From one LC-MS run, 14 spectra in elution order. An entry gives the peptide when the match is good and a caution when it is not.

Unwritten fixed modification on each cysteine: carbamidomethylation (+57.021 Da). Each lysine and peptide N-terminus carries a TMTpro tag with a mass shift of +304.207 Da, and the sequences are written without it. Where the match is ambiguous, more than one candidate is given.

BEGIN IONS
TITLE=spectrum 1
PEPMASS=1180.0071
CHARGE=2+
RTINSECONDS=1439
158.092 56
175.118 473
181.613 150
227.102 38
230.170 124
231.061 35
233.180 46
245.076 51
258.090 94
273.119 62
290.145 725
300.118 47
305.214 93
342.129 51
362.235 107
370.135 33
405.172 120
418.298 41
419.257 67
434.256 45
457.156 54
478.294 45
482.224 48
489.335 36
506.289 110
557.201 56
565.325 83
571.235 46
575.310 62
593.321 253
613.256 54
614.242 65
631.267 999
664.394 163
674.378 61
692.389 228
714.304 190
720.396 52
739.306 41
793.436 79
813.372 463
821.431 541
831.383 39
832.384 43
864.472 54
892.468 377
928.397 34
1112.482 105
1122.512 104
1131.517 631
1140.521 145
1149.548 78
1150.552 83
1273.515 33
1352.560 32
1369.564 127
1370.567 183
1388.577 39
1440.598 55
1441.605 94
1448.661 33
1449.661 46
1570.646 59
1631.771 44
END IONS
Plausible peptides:
1. GGSSVEAPCPSDVT(+79.97)PEDDR (99%)
Cleavages seen: 14 of 18
Protein match: Uncharacterized protein KIAA1671 (KIAA1671, Q9BY89)
Residues: 587-605
Stretches of unproven order: P8-C9, S11-D12, V13-T14, P15-E16
Annotated peaks:
* 631.27 = y5
* 290.15 = y2
* 821.43 = b6
* 175.12 = y1
* 813.37 = y7-H3PO4
* 892.47 = b7
* 593.32 = b4
* 692.39 = b5
* 714.30 = y6-H3PO4
* 1370.57 = y12-H3PO4 iso1
* 664.39 = a5
* 1369.56 = y12-H3PO4
* 405.17 = y3
* 506.29 = b3
* 362.24 = b1
* 1112.48 = y10-H3PO4
* 1441.61 = y13-H3PO4 iso1
* 258.09 = internal PC
* 305.21 = cleaved tag
* 565.33 = a4
* 1150.55 = b9 iso1
* 793.44 = a6
* 1149.55 = b9
* 419.26 = b2
* 614.24 = y5-NH3
* 273.12 = y2-NH3
* 575.31 = b4-H2O
* 674.38 = b5-H2O
* 158.09 = y1-NH3
* 557.20 = y9²⁺
* 1440.60 = y13-H3PO4
* 457.16 = internal PEDD
* 864.47 = a7
* 613.26 = y5-H2O
* 342.13 = internal PED
* 245.08 = internal ED
* 300.12 = internal PSD
* 1449.66 = b12 iso1
* 478.29 = a3
* 227.10 = internal PE
* 231.06 = internal DD
* 928.40 = y8-H3PO4
* 1448.66 = b12

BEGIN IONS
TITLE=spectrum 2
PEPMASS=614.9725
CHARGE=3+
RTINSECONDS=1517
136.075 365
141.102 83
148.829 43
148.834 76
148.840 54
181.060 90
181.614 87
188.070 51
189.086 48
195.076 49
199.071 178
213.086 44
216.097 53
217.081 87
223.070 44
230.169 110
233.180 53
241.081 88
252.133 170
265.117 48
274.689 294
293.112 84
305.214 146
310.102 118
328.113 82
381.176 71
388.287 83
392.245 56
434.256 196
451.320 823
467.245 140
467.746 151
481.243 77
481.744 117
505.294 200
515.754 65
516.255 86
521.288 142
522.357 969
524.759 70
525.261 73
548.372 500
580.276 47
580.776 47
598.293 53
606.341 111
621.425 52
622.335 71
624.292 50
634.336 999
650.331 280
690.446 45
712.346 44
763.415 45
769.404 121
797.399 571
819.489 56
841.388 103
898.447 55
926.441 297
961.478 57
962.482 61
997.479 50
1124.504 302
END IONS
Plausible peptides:
1. EAEYEES(+79.97)VAK (99%)
Cleavages seen: 8 of 9
Protein match: WD repeat-containing protein 3 (WDR3, Q9UNX4)
Residues: 720-729
Stretches of unproven order: E6-S7
Annotated peaks:
* 634.34 = b3
* 522.36 = y2
* 451.32 = y1
* 797.40 = b4
* 136.08 = Y immonium
* 1124.50 = b7-H3PO4
* 926.44 = b5
* 505.29 = b2
* 434.26 = b1
* 305.21 = cleaved tag
* 769.40 = a4
* 606.34 = a3
* 293.11 = internal EY
* 819.49 = y5-H3PO4
* 898.45 = a5
* 621.43 = y3
* 265.12 = internal EY-CO
* 690.45 = y4-H3PO4

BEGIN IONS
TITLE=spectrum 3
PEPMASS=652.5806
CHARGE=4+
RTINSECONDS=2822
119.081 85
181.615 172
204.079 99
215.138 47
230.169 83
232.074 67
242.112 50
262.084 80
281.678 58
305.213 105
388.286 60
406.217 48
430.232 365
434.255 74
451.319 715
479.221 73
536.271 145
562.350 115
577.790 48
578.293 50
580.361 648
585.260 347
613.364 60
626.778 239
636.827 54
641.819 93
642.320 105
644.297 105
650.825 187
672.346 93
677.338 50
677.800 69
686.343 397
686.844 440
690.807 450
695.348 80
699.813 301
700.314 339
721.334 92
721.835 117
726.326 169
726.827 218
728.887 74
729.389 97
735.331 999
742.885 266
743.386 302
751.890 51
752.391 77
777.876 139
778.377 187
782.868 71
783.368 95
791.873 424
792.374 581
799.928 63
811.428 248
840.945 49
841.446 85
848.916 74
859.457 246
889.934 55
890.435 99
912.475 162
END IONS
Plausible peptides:
1. EARES(+79.97)PDTQALLTCAEK (99%)
Cleavages seen: 10 of 16
Protein match: Transmembrane protein 44 (TMEM44, Q2T9K0)
Residues: 329-345
Stretches of unproven order: A2-S5, P6-D7, T8-Q9, C14-A15
Annotated peaks:
* 735.33 = b10²⁺
* 451.32 = y1
* 580.36 = y2
* 792.37 = b11²⁺ iso1
* 690.81 = b9-H2O²⁺
* 686.84 = b10-H3PO4²⁺ iso1
* 791.87 = b11²⁺
* 686.34 = b10-H3PO4²⁺
* 430.23 = b5-H3PO4²⁺
* 585.26 = b7²⁺
* 700.31 = b9²⁺ iso1
* 743.39 = b11-H3PO4²⁺ iso1
* 699.81 = b9²⁺
* 742.89 = b11-H3PO4²⁺
* 811.43 = y4
* 859.46 = b5-H3PO4
* 626.78 = b8-H2O²⁺
* 726.83 = b10-H2O²⁺ iso1
* 650.83 = b9-H3PO4²⁺
* 726.33 = b10-H2O²⁺
* 912.48 = y5
* 536.27 = b7-H3PO4²⁺
* 562.35 = y2-H2O
* 305.21 = cleaved tag
* 204.08 = internal CA-CO
* 890.44 = b13-H2O²⁺ iso1
* 783.37 = b11-H2O²⁺ iso1
* 262.08 = internal TC
* 434.26 = b1
* 479.22 = b5²⁺
* 782.87 = b11-H2O²⁺
* 232.07 = internal CA
* 281.68 = y2-H2O²⁺
* 889.93 = b13-H2O²⁺
* 406.22 = y4²⁺
* 215.14 = internal LT

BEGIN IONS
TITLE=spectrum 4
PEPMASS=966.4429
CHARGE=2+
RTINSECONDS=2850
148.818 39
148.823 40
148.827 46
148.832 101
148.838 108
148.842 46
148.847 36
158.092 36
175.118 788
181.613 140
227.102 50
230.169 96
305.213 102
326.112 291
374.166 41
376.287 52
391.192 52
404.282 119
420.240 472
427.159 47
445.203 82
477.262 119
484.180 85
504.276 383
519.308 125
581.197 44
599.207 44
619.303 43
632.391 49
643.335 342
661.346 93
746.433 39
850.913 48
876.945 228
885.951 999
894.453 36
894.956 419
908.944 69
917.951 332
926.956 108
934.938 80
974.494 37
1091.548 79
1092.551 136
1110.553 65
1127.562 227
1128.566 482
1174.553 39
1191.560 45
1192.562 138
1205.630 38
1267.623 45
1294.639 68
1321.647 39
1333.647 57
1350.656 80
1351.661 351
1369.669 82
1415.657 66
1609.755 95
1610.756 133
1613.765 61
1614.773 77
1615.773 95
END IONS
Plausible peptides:
1. DGPS(+79.97)PGGTLM(+15.99)DLSER (90%)
2. DGPSPGGT(+79.97)LM(+15.99)DLSER (5%)
Positional isomers that this scan does not fully resolve.
Cleavages seen: 7 of 14
Protein match: Rho GTPase-activating protein 7 (DLC1, Q96QB1)
Residues: 574-588
Stretches of unproven order: P3-S4, P5-M10, S13-E14
Annotated peaks, assuming the first:
* 175.12 = y1
* 420.24 = b1
* 504.28 = y4
* 643.34 = b4-H3PO4
* 1127.56 = y11-CH4SO
* 477.26 = b2
* 305.21 = cleaved tag
* 391.19 = y3
* 1191.56 = y11
* 619.30 = y5
* 374.17 = y3-NH3
* 158.09 = y1-NH3

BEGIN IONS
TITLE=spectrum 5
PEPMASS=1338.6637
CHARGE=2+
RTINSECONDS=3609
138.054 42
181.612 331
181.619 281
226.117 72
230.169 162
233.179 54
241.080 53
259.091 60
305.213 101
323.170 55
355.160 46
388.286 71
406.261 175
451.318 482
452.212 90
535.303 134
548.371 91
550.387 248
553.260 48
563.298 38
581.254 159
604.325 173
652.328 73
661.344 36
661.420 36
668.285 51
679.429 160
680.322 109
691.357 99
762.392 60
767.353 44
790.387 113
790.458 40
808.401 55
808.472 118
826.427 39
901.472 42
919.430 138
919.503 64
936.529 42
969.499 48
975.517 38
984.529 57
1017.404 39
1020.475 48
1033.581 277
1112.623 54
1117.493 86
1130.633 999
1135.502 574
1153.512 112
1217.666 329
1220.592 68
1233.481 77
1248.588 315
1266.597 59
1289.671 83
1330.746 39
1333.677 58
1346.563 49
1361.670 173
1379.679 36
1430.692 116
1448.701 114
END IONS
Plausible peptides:
1. TES(+79.97)GEETDLISPPQEEVK (98%)
Cleavages seen: 13 of 17
Protein match: Trans-Golgi network integral membrane protein 2 (TGOLN2, O43493)
Residues: 296-313
Stretches of unproven order: S3-E6, T7-D8
Annotated peaks:
* 1130.63 = y7
* 1135.50 = b8-H3PO4
* 451.32 = y1
* 1217.67 = y8
* 1248.59 = b9-H3PO4
* 1033.58 = y6
* 550.39 = y2
* 406.26 = b1
* 604.33 = b3-H3PO4
* 1361.67 = b10-H3PO4
* 679.43 = y3
* 581.25 = internal PPQEE
* 919.43 = b6-H3PO4
* 535.30 = b2
* 808.47 = y4
* 1448.70 = b11-H3PO4
* 790.39 = b5-H3PO4
* 680.32 = internal PPQEEV
* 305.21 = cleaved tag
* 452.21 = internal PPQE
* 1289.67 = p-H3PO4²⁺
* 1233.48 = b8
* 226.12 = internal PQ
* 919.50 = y5-NH3
* 259.09 = internal EE
* 323.17 = internal PPQ
* 1112.62 = y7-H2O
* 241.08 = internal EE-H2O
* 1346.56 = b9
* 1020.48 = b7-H3PO4
* 355.16 = internal PQE
* 936.53 = y5
* 790.46 = y4-H2O
* 1017.40 = b6
* 1330.75 = y9
* 661.42 = y3-H2O
* 661.34 = b4-H3PO4

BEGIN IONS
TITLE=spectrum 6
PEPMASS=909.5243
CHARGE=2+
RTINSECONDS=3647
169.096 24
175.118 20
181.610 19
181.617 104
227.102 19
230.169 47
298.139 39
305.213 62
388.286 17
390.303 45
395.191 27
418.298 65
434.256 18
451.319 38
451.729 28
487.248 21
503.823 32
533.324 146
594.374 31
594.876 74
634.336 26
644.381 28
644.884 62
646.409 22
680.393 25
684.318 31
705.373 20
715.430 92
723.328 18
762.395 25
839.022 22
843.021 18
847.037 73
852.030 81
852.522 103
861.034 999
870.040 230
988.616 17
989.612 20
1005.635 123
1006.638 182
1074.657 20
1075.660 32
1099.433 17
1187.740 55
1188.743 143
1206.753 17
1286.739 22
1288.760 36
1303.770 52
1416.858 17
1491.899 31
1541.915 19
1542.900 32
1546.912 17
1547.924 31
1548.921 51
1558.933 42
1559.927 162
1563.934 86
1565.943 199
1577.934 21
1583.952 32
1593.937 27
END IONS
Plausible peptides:
1. IDIS(+79.97)PSTLRK (99%)
Cleavages seen: 5 of 9
Protein match: Bcl-2-associated transcription factor 1 (BCLAF1, Q9NYF8)
Residues: 655-664
Stretches of unproven order: P5-R9
Annotated peaks:
* 533.32 = b2
* 1005.64 = y6
* 715.43 = b4-H3PO4
* 418.30 = b1
* 305.21 = cleaved tag
* 1187.74 = y8-H3PO4
* 390.30 = a1
* 451.32 = y1
* 594.37 = y8-H3PO4²⁺
* 646.41 = b3
* 989.61 = y6-NH3 iso1
* 1074.66 = y7-H3PO4
* 988.62 = y6-NH3

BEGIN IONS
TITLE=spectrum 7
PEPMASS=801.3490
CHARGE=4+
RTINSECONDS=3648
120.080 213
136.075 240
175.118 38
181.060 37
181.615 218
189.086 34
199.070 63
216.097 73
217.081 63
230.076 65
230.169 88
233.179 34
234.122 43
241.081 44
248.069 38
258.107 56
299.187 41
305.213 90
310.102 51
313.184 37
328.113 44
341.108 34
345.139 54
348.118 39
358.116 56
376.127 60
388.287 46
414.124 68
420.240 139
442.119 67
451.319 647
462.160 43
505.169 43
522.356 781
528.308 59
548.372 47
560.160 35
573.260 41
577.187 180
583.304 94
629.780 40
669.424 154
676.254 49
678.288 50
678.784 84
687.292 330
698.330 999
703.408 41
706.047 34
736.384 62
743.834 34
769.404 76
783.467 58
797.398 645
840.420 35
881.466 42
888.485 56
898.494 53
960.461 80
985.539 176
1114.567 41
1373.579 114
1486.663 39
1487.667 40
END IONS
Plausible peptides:
1. DYDVYS(+79.97)DNDICSQESEDNFAK (99%)
Cleavages seen: 11 of 20
Protein match: Zinc finger CCCH domain-containing protein 8 (ZC3H8, Q8N5P1)
Residues: 72-92
Stretches of unproven order: S6-E14, S15-E16
Annotated peaks:
* 698.33 = b3
* 522.36 = y2
* 451.32 = y1
* 797.40 = b4
* 136.08 = Y immonium
* 120.08 = F immonium
* 669.42 = y3
* 420.24 = b1
* 1373.58 = b9-H3PO4
* 583.30 = b2
* 305.21 = cleaved tag
* 960.46 = b5
* 769.40 = a4
* 216.10 = internal SQ
* 230.08 = internal DN
* 217.08 = internal ES
* 199.07 = internal ES-H2O
* 376.13 = internal CSQ
* 783.47 = y4
* 358.12 = internal CSQ-H2O
* 258.11 = internal QE
* 345.14 = internal SQE
* 898.49 = y5
* 505.17 = internal CSQE
* 881.47 = y5-NH3
* 1114.57 = y7
* 1487.67 = b10-H3PO4 iso1
* 1486.66 = b10-H3PO4
* 248.07 = internal CS
* 189.09 = internal ES-CO

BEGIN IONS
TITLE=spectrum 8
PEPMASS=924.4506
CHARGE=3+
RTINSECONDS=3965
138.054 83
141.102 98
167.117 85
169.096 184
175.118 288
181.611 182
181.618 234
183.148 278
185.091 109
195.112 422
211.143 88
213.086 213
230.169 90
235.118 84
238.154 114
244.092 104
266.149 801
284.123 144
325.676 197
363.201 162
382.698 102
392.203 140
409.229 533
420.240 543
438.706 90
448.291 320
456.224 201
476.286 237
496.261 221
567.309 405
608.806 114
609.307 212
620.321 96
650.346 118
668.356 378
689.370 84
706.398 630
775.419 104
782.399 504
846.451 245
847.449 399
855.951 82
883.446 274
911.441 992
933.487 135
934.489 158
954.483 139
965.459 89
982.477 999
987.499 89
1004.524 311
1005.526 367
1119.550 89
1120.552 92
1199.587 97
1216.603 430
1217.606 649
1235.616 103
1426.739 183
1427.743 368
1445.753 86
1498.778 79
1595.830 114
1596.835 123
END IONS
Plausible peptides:
1. DFTNEAPPAPLPDASAS(+79.97)PLSPHR (98%)
Cleavages seen: 10 of 22
Protein match: Myosin phosphatase Rho-interacting protein (MPRIP, Q6WCQ1)
Residues: 346-368
Stretches of unproven order: P7-S17, P18-L19, P21-H22
Annotated peaks:
* 982.48 = b6
* 911.44 = b5
* 266.15 = internal APP
* 706.40 = y6
* 420.24 = b1
* 409.23 = y3
* 782.40 = b4
* 1216.60 = y12-H3PO4
* 195.11 = internal PP
* 567.31 = b2
* 668.36 = b3
* 1005.53 = y10-H3PO4 iso1
* 1004.52 = y10-H3PO4
* 175.12 = y1
* 183.15 = internal PL-CO
* 883.45 = a5
* 846.45 = y8-H3PO4
* 476.29 = internal PPAPL
* 496.26 = y4
* 213.09 = internal PD
* 169.10 = internal AP
* 1426.74 = y14-H3PO4
* 363.20 = internal PPAP
* 934.49 = y9-H3PO4 iso1
* 284.12 = internal PDA
* 392.20 = y3-NH3
* 954.48 = a6
* 933.49 = y9-H3PO4
* 650.35 = b3-H2O
* 608.81 = y12-H3PO4²⁺
* 185.09 = internal SP
* 244.09 = internal NE
* 775.42 = y7-H3PO4
* 141.10 = internal AP-CO
* 1120.55 = y11-H3PO4 iso1
* 1119.55 = y11-H3PO4
* 965.46 = b6-NH3
* 211.14 = internal PL
* 167.12 = internal PP-CO
* 689.37 = y6-NH3
* 235.12 = internal PH

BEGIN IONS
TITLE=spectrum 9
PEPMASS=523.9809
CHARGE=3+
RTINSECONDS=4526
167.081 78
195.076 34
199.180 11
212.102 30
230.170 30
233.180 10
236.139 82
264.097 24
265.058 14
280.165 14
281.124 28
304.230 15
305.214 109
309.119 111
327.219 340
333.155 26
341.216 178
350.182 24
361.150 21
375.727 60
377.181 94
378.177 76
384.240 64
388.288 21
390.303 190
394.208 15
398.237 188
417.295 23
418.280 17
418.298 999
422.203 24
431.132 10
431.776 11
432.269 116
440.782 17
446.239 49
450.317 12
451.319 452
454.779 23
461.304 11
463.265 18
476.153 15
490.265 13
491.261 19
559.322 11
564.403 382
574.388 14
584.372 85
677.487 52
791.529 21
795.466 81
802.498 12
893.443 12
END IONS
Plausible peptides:
1. IPS(+79.97)PNILK (99%)
Cleavages seen: 5 of 7
Protein match: Zinc finger protein 318 (ZNF318, Q5VUA4)
Residues: 2099-2106
Stretches of unproven order: P2-P4
Annotated peaks:
* 418.30 = b1
* 451.32 = y1
* 564.40 = y2
* 390.30 = a1
* 341.22 = internal NIL
* 305.21 = cleaved tag
* 584.37 = b3-H3PO4
* 795.47 = b5-H3PO4
* 677.49 = y3
* 212.10 = internal PN
* 791.53 = y4
* 476.15 = internal PS(+79.97)PN
* 265.06 = internal PS(+79.97)
* 893.44 = b5

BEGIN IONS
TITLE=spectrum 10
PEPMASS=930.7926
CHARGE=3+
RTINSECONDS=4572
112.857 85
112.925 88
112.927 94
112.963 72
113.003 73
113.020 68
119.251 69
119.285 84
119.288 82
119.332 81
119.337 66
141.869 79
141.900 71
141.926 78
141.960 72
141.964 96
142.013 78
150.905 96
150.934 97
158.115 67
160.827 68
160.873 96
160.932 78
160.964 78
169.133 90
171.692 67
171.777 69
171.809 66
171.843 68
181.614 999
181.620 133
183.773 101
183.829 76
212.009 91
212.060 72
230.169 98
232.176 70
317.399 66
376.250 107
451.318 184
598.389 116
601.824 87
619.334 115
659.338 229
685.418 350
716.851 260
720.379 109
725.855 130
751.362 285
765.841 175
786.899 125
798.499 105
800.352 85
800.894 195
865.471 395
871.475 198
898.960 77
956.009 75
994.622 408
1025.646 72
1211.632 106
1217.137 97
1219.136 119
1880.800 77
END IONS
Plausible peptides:
1. AQDTIS(+79.97)RGSDDS(+79.97)VPVISFK (50%)
2. AQDTISRGS(+79.97)DDS(+79.97)VPVISFK (45%)
Positional isomers that this scan does not fully resolve.
Protein match: Ribosomal protein S6 kinase delta-1 (RPS6KC1, Q96S38)
Residues: 656-674
Annotated peaks, assuming the first:
* 994.62 = y6
* 685.42 = y3
* 716.85 = b11-H3PO4²⁺
* 659.34 = b10-H3PO4²⁺
* 451.32 = y1
* 765.84 = b11²⁺
* 598.39 = y2
* 619.33 = b3
* 720.38 = b4
* 376.25 = b1
* 798.50 = y4
* 601.82 = b9-H3PO4²⁺
* 800.35 = b12-H3PO4²⁺

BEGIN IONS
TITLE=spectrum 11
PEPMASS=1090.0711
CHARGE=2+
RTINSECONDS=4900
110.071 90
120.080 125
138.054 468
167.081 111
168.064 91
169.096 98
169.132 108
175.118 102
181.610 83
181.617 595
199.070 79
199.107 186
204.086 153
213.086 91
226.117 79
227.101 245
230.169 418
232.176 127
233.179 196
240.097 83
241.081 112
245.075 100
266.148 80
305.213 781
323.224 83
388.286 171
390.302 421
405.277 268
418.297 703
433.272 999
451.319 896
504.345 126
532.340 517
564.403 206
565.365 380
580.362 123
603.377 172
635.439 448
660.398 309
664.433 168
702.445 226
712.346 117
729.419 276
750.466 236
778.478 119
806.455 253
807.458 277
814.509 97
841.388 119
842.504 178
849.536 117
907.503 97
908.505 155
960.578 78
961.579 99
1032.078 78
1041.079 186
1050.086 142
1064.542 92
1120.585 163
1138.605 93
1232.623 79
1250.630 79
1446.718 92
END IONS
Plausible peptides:
1. QVQS(+79.97)LTCEVDALK (95%)
Cleavages seen: 9 of 12
Protein match: Vimentin (VIM, P08670)
Residues: 322-334
Stretches of unproven order: S4-T6, C7-E8
Annotated peaks:
* 433.27 = b1
* 451.32 = y1
* 305.21 = cleaved tag
* 532.34 = b2
* 635.44 = y3
* 660.40 = b3
* 729.42 = b4-H3PO4
* 405.28 = a1
* 750.47 = y4
* 564.40 = y2
* 1041.08 = p-H3PO4²⁺
* 842.50 = b5-H3PO4
* 504.35 = a2
* 849.54 = y5
* 1138.61 = y7
* 1446.72 = b10-H3PO4
* 1232.62 = b8-H3PO4

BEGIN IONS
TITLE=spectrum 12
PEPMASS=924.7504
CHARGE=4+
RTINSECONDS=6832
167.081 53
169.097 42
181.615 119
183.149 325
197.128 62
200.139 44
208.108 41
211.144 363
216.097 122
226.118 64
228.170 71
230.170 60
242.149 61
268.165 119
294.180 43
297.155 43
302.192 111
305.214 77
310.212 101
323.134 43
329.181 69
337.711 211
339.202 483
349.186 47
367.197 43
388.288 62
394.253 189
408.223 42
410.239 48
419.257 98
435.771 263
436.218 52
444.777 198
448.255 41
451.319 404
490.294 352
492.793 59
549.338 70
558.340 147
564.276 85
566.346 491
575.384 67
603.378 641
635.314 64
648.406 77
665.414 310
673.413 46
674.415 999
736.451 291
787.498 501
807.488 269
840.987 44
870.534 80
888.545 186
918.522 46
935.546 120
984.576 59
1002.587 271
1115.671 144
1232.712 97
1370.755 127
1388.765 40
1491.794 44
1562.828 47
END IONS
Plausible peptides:
1. NAIAITNISSSDAPLQPLVSS(+79.97)PSLQAAVDK (75%)
2. NAIAITNISSSDAPLQPLVS(+79.97)SPSLQAAVDK (20%)
Positional isomers that this scan does not fully resolve.
Protein match: Stromal membrane-associated protein 1 (SMAP1, Q8IYB5)
Residues: 132-161
Annotated peaks, assuming the first:
* 674.42 = b4
* 603.38 = b3
* 787.50 = b5
* 566.35 = y2
* 339.20 = internal PLQ
* 451.32 = y1
* 211.14 = internal PL
* 490.29 = b2
* 183.15 = internal PL-CO
* 665.41 = y3
* 736.45 = y4
* 1002.59 = b7
* 807.49 = y5
* 888.55 = b6
* 1115.67 = b8
* 216.10 = internal TN
* 935.55 = y6
* 310.21 = internal PLV
* 419.26 = b1
* 1232.71 = y9
* 870.53 = b6-H2O
* 648.41 = internal PLQPLV
* 305.21 = cleaved tag
* 549.34 = internal PLQPL
* 329.18 = internal ITN
* 575.38 = a3
* 226.12 = internal QP
* 242.15 = internal LQ
* 984.58 = b7-H2O
* 410.24 = internal APLQ
* 1562.83 = b13
* 918.52 = y6-NH3
* 1491.79 = b12
* 169.10 = internal AP
* 1388.77 = y11-H3PO4

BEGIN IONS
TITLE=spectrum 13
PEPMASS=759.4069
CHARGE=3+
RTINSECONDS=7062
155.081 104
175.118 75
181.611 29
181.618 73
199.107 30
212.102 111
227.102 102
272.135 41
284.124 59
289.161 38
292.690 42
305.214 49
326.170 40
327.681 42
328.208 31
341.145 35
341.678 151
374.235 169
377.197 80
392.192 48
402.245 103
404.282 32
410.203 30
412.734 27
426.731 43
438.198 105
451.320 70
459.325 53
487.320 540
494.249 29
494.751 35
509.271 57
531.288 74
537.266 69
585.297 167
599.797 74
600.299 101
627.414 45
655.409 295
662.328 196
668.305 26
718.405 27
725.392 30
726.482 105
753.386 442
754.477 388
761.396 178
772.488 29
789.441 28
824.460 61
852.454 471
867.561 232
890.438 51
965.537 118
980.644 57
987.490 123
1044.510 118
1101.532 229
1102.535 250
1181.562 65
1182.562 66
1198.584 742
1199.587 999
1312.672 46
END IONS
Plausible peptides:
1. S(+79.97)LPAVLLPGGPEVMELNR (99%)
Cleavages seen: 15 of 17
Protein match: Rho guanine nucleotide exchange factor 28 (ARHGEF28, Q8N1W1)
Residues: 1538-1555
Stretches of unproven order: S1-L2, P3-A4
Annotated peaks:
* 1199.59 = y11 iso1
* 1198.58 = y11
* 487.32 = b2-H3PO4
* 852.45 = b5
* 753.39 = b4
* 754.48 = b5-H3PO4
* 655.41 = b4-H3PO4
* 1102.54 = y10 iso1
* 867.56 = b6-H3PO4
* 1101.53 = y10
* 662.33 = y5
* 761.40 = y6
* 585.30 = b2
* 987.49 = y8
* 1044.51 = y9
* 965.54 = b6
* 212.10 = internal PGG
* 438.20 = internal PGGPE
* 155.08 = internal PG
* 402.25 = y3
* 227.10 = internal PE
* 600.30 = y11²⁺ iso1
* 175.12 = y1
* 599.80 = y11²⁺
* 531.29 = y4
* 537.27 = internal PGGPEV
* 1182.56 = y11-NH3 iso1
* 1181.56 = y11-NH3
* 824.46 = a5
* 284.12 = internal GPE
* 980.64 = b7-H3PO4
* 890.44 = y7
* 305.21 = cleaved tag
* 272.14 = y2-NH3
* 326.17 = internal PEV
* 289.16 = y2
* 341.15 = internal GGPE
* 494.75 = y8²⁺ iso1
* 199.11 = internal PE-CO
* 725.39 = a4
* 494.25 = y8²⁺

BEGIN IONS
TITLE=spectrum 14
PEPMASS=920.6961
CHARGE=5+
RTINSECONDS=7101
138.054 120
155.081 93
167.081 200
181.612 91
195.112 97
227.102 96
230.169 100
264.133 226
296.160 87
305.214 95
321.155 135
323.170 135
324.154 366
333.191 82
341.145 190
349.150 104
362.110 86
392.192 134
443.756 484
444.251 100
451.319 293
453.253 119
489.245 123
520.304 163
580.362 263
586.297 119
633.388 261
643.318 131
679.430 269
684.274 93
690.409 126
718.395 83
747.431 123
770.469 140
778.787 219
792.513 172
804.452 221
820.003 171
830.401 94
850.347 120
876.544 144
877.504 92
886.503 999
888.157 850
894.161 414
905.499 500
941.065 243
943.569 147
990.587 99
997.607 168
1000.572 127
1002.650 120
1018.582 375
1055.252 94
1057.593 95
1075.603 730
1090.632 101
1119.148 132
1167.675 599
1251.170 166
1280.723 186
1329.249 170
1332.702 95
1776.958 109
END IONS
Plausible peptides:
1. GGTLGGGTLGPPS(+79.97)PPGAPSPPEPGGEIELVFRPHPLLVEK (75%)
2. GGTLGGGTLGPPSPPGAPS(+79.97)PPEPGGEIELVFRPHPLLVEK (20%)
Positional isomers that this scan does not fully resolve.
Protein match: E3 ubiquitin-protein ligase RING1 (RING1, Q06587)
Residues: 236-275
Annotated peaks, assuming the first:
* 886.50 = y21³⁺
* 1075.60 = b10
* 1167.68 = y18²⁺
* 905.50 = b8
* 1018.58 = b9
* 324.15 = internal PPE
* 451.32 = y1
* 679.43 = y3
* 580.36 = y2
* 633.39 = b4
* 941.07 = y13²⁺
* 804.45 = b7
* 778.79 = y18³⁺
* 341.15 = internal EPGG
* 1280.72 = y20²⁺
* 792.51 = y4
* 820.00 = y11²⁺
* 1329.25 = y21²⁺
* 997.61 = y14²⁺
* 520.30 = b3
* 876.54 = y12²⁺
* 770.47 = y10²⁺
* 323.17 = internal PPGA
* 1119.15 = y17²⁺
* 1000.57 = b9-H2O
* 690.41 = b5
* 747.43 = b6
* 1002.65 = y6
* 1090.63 = y16²⁺
* 990.59 = a9
* 195.11 = internal PP
* 227.10 = internal PE
* 1057.59 = b10-H2O
* 305.21 = cleaved tag
* 1055.25 = y27³⁺
* 155.08 = internal GP
* 877.50 = a8
* 362.11 = internal PPS(+79.97)

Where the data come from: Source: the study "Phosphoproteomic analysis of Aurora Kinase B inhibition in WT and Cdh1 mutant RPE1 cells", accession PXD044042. Material from Homo sapiens was analysed. Urea lysis, reduction/alkylation, LysC/trypsin digestion, TMT16 labelling, pooling, Fe-NTA phosphopeptide enrichment, StageTip desalting; hrMS2 on Orbitrap Eclipse (flow-through fractionated by basic reverse phase for RTS-SPS-MS3). The sample: strain: RPE1; material: cells; tmt mix: wild type and Cdh1 mutant, barasertib and untreated. Peptides were generated by digestion with trypsin. The instrument in this experiment was Orbitrap Eclipse; ions were fragmented by HCD.